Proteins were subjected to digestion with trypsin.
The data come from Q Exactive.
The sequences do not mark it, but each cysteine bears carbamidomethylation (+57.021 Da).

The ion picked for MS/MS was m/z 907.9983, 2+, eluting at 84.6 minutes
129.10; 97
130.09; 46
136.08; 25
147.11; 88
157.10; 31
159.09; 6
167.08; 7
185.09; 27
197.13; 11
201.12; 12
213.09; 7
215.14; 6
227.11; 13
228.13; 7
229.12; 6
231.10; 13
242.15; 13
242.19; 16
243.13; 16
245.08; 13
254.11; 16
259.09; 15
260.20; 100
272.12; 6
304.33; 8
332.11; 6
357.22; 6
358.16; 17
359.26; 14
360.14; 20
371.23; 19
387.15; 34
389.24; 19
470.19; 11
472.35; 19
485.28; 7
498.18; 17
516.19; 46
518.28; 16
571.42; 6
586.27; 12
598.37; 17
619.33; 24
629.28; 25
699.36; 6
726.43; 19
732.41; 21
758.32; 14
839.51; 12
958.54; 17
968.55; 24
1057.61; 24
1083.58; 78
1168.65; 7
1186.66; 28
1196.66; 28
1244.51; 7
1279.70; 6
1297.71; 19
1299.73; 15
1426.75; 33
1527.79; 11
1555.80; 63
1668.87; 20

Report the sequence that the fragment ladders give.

In neutral form, the 2+ precursor at m/z 907.9983 has a mass of 1813.982 Da.

We read the y series from the C-terminus, starting from water plus a proton (19.018):
y1 147.11: +128.09 = K
y2 260.20: +113.09 = L/I
y3 389.24: +129.04 = E
y4 518.28: +129.04 = E
y5 619.33: +101.05 = T
y6 732.41: +113.08 = L/I
Delta (MH+ - last y): 1082.58 = residues not identified by this step

b ions: N-terminus first, starting mass one proton (1.007):
b? 357.22: +356.21 = residues not identified by this step
b? 485.28: +128.06 = Q
b? 598.37: +113.09 = L/I
b? 726.43: +128.06 = Q
b? 839.51: +113.08 = L/I
b? 968.55: +129.04 = E
b? 1083.58: +115.03 = D
b? 1196.66: +113.08 = L/I
b? 1297.71: +101.05 = T
b? 1426.75: +129.04 = E
b? 1555.80: +129.05 = E
b? 1668.87: +113.07 = L/I
End of the b ladder to MH+ - H2O: 128.11 = K

That gives <gap 356.21>QLQLEDLTEELK; these steps do not settle the rest. Mass does not tell L from I, so L stands for either.

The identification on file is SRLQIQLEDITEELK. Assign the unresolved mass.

SRL accounts for the 356.21 gap (calc. 356.217).
The peptide's calculated mass is 1813.979 Da.

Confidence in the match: very strong, 99%
Fragment assignments: 129.10 y1-H2O; 130.09 y1-NH3; 147.11 y1; 197.13 internal-IT-H2O; 201.12 internal-DI-CO; 213.09 internal-TE-H2O; 215.14 internal-IT; 227.11 b2-NH3; 229.12 internal-DI; 231.10 internal-TE; 242.15 internal-LQ; 242.19 y2-H2O; 243.13 internal-LE; 245.08 internal-ED; 259.09 internal-EE; 260.20 y2; 357.22 b3; 358.16 internal-LED; 360.14 internal-TEE; 371.23 y3-H2O; 389.24 y3; 485.28 b4; 518.28 y4; 598.37 b5; 619.33 y5; 726.43 b6; 732.41 y6; 839.51 b7; 968.55 b8; 1083.58 b9; 1196.66 b10; 1279.70 b11-H2O; 1297.71 b11; 1426.75 b12; 1527.79 a13; 1555.80 b13; 1668.87 b14